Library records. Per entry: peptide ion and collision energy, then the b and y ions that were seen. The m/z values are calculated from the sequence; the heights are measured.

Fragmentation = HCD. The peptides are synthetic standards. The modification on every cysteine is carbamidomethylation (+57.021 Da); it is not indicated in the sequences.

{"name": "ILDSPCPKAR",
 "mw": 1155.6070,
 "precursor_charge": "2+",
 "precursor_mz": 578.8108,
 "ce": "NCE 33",
 "peak_list": [[1043.530,170,"y9"],[930.446,999,"y8"],[815.419,370,"y7"],[728.387,619,"y6"],[631.334,100,"y5"],[522.269,370,"y9(2+)"],[471.304,210,"y4"],[465.727,250,"y8(2+)"],[429.234,80,"b4"],[408.213,400,"y7(2+)"],[364.697,260,"y6(2+)"],[342.202,160,"b3"],[316.171,10,"y5(2+)"],[246.156,50,"y2"],[227.175,310,"b2"],[175.119,110,"y1"]]}

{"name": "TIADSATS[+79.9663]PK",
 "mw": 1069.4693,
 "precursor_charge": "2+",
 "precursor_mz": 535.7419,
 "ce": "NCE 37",
 "peak_list": [[856.345,999,"y8"],[785.308,220,"y7"],[670.281,300,"y6"],[583.249,80,"y5"],[286.176,60,"b3"],[244.166,460,"y2"],[215.139,669,"b2"],[147.113,80,"y1"]]}

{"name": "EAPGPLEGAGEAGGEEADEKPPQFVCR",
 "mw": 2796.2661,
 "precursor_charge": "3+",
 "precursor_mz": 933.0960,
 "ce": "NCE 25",
 "peak_list": [[1299.100,250,"y25(2+)"],[1250.574,125,"y24(2+)"],[1222.063,250,"y23(2+)"],[1116.995,500,"y21(2+)"],[1052.474,999,"y20(2+)"],[1023.963,250,"y19(2+)"],[988.444,500,"y18(2+)"],[903.451,749,"y7"],[895.412,250,"y16(2+)"],[859.894,125,"y15(2+)"],[580.798,250,"y9(2+)"],[452.229,250,"y7(2+)"]]}